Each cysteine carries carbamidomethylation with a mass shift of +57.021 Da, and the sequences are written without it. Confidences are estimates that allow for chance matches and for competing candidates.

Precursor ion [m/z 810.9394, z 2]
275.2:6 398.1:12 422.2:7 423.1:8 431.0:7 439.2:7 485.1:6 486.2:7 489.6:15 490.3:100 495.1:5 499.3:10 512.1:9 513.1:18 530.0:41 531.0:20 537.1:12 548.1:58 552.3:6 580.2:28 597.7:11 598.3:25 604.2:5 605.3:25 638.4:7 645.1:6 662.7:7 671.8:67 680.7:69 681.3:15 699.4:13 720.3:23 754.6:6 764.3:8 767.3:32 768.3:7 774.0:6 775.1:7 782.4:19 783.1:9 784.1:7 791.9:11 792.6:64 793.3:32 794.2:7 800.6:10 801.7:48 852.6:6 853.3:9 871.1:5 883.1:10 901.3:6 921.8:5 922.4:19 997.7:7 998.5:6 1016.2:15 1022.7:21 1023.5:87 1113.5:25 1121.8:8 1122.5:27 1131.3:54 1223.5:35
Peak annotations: y4 = 490.3, y9 = 1023.5, y12(2+) = 680.7, b10 = 1131.3, parent-18(2+) = 801.7, y11 = 1223.5, b5-18 = 580.2, y10 = 1122.5, y5 = 605.3, b5 = 598.3, b10-18 = 1113.5, y6 = 720.3, y8 = 922.4, b7-18 = 782.4, b6-18 = 681.3, b6 = 699.4, b3 = 398.1, b4 = 499.3, y9(2+) = 512.1, b8 = 901.3, b9-18 = 998.5
Possible peptides:
  IFHTVTTTDDPVIR[+6.0201]	almost certain
Modifications: a heavy SILAC label on R14 | Share of listed intensity explained: 51% | Cleavages seen: 8 of 13 | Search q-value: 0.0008 | Protein match: Eukaryotic translation initiation factor 3 subunit D (Eif3d, O70194) | Residues: 223-236 | Measured neutral mass: 1619.864 Da

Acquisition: Origin (species): Mus musculus. Sample conditions: strain: TtT/GF; material: cultured cells; silac mix: vehicle (light) and TGFβ (heavy); fraction: fraction 8. Protease for the digest: trypsin. Analysis was carried out on LTQ Orbitrap. Low-resolution MS/MS; allow 0.5 m/z on fragment masses.